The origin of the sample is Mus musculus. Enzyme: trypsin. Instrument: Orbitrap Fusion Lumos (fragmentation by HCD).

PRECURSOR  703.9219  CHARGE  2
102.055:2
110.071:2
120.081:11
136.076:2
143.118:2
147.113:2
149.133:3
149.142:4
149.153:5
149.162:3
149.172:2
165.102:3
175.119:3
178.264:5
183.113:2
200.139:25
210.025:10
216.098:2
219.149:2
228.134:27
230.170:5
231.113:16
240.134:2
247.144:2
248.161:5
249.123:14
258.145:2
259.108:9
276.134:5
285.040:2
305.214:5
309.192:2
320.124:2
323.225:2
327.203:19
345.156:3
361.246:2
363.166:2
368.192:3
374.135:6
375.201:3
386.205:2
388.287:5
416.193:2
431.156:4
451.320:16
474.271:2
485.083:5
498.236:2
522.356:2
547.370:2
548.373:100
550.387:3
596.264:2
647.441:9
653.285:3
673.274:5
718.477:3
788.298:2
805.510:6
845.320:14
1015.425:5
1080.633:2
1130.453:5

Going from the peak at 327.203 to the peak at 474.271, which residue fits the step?
Here the gap is 147.068, a match for phenylalanine (F) with its residue mass of 147.068.

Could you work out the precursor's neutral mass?
1405.829 Da, from (m/z − 1.00728) × 2.

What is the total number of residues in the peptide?
It contains 10 residues.

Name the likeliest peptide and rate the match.
NIVFQSAVPK(tmtpro) (0.99)

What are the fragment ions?
immonium F = 120.08; a2+ = 200.14; internal QS = 216.10; internal VF-CO = 219.15; b2+ = 228.13; internal SAV-H2O = 240.13; internal VF = 247.14; internal SAV = 258.15; internal FQ = 276.13; whole tag = 305.21; b3-H2O+ = 309.19; b3+ = 327.20; internal FQS-H2O = 345.16; internal FQS = 363.17; internal VFQ = 375.20; internal QSAV = 386.21; y1+ = 451.32; b4+ = 474.27; y2+ = 548.37; y3+ = 647.44; y4+ = 718.48; y5+ = 805.51; y7+ = 1080.63

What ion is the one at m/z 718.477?
The signal at m/z 718.477 corresponds to y4+, namely the last 4 residues (AVPK), charge 1+.